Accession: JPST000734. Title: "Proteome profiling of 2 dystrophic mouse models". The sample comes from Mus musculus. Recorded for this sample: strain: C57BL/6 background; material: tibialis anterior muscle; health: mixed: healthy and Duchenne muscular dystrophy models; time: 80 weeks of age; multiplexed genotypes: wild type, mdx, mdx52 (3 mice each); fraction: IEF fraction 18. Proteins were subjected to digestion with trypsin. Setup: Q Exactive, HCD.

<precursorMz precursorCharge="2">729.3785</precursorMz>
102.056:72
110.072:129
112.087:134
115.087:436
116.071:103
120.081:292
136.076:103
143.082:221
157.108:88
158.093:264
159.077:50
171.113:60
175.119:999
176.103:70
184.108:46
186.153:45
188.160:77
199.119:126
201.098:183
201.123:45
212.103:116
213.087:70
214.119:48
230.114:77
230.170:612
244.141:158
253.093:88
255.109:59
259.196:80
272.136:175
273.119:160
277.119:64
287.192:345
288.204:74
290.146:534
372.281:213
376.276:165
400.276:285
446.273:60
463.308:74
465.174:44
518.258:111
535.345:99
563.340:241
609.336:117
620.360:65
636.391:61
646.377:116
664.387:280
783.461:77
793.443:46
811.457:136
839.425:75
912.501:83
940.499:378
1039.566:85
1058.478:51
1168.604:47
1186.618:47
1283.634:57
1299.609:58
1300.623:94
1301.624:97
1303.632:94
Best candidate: (+229.16)-GLYTFEVEN(+0.98)R (99%)
Chemical formula: C63[13C]4H101N14[15N]O21
Calculated monoisotopic mass: 1456.7401 Da
Precursor mass error: +1.6 ppm
Intensity explained: 66%
Backbone bonds with an ion: 9 of 9
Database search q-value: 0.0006
Source protein: Titin (Ttn, A2ASS6)
Organism: Mus musculus
Precursor neutral mass: 1456.742 Da
What each peak is:
102.056:72 imm(E)
110.072:129 n/a
112.087:134 imm(R-NH3)
115.087:436 n/a
116.071:103 n/a
120.081:292 imm(F)
136.076:103 imm(Y)
143.082:221 n/a
157.108:88 y1-H2O
158.093:264 y1-NH3
159.077:50 n/a
171.113:60 n/a
175.119:999 y1
176.103:70 n/a
184.108:46 n/a
186.153:45 n/a
188.160:77 n/a
199.119:126 n/a
201.098:183 n/a
201.123:45 n/a
212.103:116 n/a
213.087:70 n/a
214.119:48 n/a
230.114:77 n/a
230.170:612 whole tag
244.141:158 n/a
253.093:88 n/a
255.109:59 n/a
259.196:80 a1
272.136:175 y2-H2O
273.119:160 y2-NH3
277.119:64 int. FE
287.192:345 b1
288.204:74 n/a
290.146:534 y2
372.281:213 a2
376.276:165 n/a
400.276:285 b2
446.273:60 n/a
463.308:74 n/a
465.174:44 n/a
518.258:111 y4
535.345:99 a3
563.340:241 b3
609.336:117 n/a
620.360:65 n/a
636.391:61 a4
646.377:116 b4-H2O
664.387:280 b4
783.461:77 a5
793.443:46 b5-H2O
811.457:136 b5
839.425:75 n/a
912.501:83 a6
940.499:378 b6
1039.566:85 b7
1058.478:51 y8
1168.604:47 b8
1186.618:47 n/a
1283.634:57 b9
1299.609:58 n/a
1300.623:94 n/a
1301.624:97 n/a
1303.632:94 n/a